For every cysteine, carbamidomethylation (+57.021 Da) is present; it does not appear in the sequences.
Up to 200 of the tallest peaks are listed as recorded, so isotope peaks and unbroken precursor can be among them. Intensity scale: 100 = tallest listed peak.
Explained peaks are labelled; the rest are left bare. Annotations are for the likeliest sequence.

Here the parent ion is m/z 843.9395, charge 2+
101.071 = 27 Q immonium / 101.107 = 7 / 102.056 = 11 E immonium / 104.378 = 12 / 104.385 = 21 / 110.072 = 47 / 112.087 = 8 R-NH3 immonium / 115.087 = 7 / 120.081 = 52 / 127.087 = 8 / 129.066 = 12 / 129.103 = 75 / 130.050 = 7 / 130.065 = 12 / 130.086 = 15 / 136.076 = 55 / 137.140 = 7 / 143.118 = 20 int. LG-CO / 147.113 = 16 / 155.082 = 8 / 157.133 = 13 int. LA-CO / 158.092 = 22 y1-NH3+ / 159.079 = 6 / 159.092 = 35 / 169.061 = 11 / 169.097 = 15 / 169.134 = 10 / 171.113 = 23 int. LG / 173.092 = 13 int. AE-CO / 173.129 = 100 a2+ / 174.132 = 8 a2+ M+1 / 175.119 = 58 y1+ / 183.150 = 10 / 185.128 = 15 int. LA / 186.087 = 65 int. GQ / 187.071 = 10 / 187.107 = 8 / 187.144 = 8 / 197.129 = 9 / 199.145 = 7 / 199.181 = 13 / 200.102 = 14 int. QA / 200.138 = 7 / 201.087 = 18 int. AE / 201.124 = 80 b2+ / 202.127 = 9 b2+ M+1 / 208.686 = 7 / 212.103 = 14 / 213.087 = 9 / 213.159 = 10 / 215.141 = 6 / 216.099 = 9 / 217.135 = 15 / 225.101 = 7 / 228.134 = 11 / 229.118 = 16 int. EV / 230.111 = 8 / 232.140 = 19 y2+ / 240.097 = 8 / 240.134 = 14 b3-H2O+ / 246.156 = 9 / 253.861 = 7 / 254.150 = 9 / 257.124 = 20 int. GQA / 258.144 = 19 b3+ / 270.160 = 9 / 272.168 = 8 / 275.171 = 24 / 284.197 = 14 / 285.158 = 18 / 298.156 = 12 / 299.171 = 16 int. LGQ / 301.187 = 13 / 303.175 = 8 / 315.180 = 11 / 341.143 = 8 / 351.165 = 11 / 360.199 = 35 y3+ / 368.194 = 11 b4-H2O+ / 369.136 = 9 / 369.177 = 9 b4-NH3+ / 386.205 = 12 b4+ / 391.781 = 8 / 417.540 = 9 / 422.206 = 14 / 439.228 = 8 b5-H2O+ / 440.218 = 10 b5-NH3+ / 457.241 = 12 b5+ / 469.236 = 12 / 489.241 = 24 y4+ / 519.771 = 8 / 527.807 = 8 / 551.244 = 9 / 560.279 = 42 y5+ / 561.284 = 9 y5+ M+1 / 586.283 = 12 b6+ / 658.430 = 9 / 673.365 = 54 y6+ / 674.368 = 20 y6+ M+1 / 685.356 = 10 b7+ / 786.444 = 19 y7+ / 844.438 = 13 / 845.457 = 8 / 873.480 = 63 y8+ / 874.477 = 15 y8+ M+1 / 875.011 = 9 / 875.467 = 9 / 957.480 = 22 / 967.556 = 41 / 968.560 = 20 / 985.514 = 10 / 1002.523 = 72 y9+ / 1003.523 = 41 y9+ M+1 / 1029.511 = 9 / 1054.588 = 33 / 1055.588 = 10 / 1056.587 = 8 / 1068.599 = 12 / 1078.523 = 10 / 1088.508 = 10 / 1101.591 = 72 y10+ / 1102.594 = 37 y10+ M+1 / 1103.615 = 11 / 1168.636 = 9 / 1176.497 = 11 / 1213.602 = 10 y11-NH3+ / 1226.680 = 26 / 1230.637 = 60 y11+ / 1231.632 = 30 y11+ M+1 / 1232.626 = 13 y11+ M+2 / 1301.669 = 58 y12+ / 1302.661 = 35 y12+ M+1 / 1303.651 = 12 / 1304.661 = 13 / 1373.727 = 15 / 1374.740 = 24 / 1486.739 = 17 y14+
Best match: SLGQAEVESILAEQGR, 99%
PTMs: none
Calculated mass: 1685.8584 Da
Precursor mass error: +3.6 ppm
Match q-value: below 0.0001
From protein: 33 kDa chaperonin (hslO, A0ABR4RIK2)
Protein positions: 251-266
Species: Bordetella bronchiseptica
Observed mass: 1685.864 Da

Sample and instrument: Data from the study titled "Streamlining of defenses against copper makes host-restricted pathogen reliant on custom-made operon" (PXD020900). Origin (species): Bordetella bronchiseptica. The sample: material: cells; medium: Stainer-Scholte medium. For digestion, trypsin was used. Analysis was carried out on Q Exactive.